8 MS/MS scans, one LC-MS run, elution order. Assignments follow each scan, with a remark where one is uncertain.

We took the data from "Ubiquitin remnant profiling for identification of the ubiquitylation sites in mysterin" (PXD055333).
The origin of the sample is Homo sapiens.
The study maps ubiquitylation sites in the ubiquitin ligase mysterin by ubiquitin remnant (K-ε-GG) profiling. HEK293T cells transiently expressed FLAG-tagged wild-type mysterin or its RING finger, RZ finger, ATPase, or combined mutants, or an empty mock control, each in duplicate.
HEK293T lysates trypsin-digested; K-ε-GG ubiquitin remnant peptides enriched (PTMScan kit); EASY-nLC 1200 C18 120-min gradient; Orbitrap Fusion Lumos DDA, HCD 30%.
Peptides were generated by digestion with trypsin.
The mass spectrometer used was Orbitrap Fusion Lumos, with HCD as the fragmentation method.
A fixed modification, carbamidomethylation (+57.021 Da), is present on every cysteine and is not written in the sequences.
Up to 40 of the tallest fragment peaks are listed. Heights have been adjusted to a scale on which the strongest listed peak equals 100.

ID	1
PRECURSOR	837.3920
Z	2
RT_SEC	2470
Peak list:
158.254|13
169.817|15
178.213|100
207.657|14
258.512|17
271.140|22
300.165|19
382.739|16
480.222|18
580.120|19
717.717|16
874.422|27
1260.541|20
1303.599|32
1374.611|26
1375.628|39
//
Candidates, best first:
#1 GK(+114.04)ADGGAEYATYQTK: 60%
#2 anything else: 40%
Identified fragments:
m/z 300.165: b2
m/z 874.422: y7
m/z 1303.599: y12
m/z 1374.611: y13

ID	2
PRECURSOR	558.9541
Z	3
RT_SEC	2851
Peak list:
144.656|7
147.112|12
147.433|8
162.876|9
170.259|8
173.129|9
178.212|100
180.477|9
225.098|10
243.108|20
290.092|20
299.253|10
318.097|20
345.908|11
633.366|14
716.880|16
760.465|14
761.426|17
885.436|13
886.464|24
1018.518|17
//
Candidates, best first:
#1 NQATK(+114.04)EQQELLMK: 90%
Identified fragments:
m/z 147.112: y1
m/z 225.098: b2-H2O
m/z 243.108: b2
m/z 633.366: y5
m/z 716.880: y11^2
m/z 761.426: y6
m/z 1018.518: y8

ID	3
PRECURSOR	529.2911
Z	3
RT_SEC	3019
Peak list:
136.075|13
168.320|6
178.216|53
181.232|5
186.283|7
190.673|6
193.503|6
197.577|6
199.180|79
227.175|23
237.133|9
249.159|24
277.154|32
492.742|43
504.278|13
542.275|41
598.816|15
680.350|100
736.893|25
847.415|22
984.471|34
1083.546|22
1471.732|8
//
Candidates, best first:
#1 IIYIVHDEVKDK(+114.04): 50%
#2 IIYIVHDEVK(+114.04)DK: 50%
Identified fragments, assuming the first:
m/z 136.075: Imm-Y
m/z 199.180: a2
m/z 227.175: b2
m/z 237.133: internal-VH
m/z 249.159: internal-IY-CO
m/z 277.154: internal-IY
m/z 492.742: y7^2
m/z 504.278: y3
m/z 542.275: y8^2
m/z 598.816: y9^2
m/z 680.350: y10^2
m/z 736.893: y11^2
m/z 847.415: y6
m/z 984.471: y7
m/z 1083.546: y8

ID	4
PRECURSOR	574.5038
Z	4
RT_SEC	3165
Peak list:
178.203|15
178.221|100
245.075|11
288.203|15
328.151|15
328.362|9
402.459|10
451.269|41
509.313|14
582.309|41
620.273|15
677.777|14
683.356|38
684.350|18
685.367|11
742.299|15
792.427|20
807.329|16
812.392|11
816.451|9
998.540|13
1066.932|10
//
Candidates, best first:
#1 HAHK(+114.04)FCNTEDEETMYLR: 90%
Identified fragments:
m/z 245.075: internal-ED
m/z 288.203: y2
m/z 328.151: b3-H2O
m/z 451.269: y3
m/z 582.309: y4
m/z 620.273: b9^2
m/z 677.777: b10^2
m/z 683.356: y5
m/z 742.299: b11^2
m/z 812.392: y6

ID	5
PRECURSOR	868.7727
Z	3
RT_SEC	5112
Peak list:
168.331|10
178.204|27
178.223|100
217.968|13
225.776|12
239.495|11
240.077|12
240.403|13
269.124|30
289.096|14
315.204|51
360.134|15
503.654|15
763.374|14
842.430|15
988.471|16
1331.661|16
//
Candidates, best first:
#1 AGCAVTSLLASELTK(+114.04)DDAMAAVPAK: 60%
#2 anything else: 40%
Identified fragments:
m/z 289.096: b3
m/z 315.204: y3
m/z 360.134: b4
m/z 988.471: y10
m/z 1331.661: y12

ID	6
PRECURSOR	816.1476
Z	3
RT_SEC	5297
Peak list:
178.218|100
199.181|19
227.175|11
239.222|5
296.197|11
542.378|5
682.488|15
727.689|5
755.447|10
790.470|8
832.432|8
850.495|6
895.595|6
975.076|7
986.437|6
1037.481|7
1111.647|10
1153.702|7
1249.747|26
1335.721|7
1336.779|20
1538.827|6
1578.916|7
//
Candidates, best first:
#1 ILSIAAEVAK(+114.04)SPEQNVPVILLK: 90%
Identified fragments:
m/z 199.181: a2
m/z 227.175: b2
m/z 296.197: b3-H2O
m/z 682.488: y6
m/z 850.495: b9-H2O
m/z 895.595: y8
m/z 1249.747: y11
m/z 1336.779: y12
m/z 1578.916: y13

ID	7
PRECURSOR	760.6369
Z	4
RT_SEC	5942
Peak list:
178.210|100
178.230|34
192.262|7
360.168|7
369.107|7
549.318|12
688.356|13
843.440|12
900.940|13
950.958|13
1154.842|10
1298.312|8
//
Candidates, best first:
#1 FSPPILQLDEVDFYYDPK(+114.04)HVIFSR: 60%
#2 anything else: 40%
Identified fragments:
m/z 549.318: y8^2
m/z 688.356: y10^2
m/z 843.440: y12^2
m/z 900.940: y13^2

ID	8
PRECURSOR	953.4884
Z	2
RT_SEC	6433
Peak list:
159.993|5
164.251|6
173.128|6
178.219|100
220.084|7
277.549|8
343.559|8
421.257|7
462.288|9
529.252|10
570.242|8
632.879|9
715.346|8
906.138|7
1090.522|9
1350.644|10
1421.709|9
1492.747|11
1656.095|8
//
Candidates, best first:
#1 TLQAAAFLDFLWHNMK: 90%
Identified fragments:
m/z 529.252: y4
m/z 715.346: y5
m/z 1090.522: y8
m/z 1350.644: y10
m/z 1421.709: y11
m/z 1492.747: y12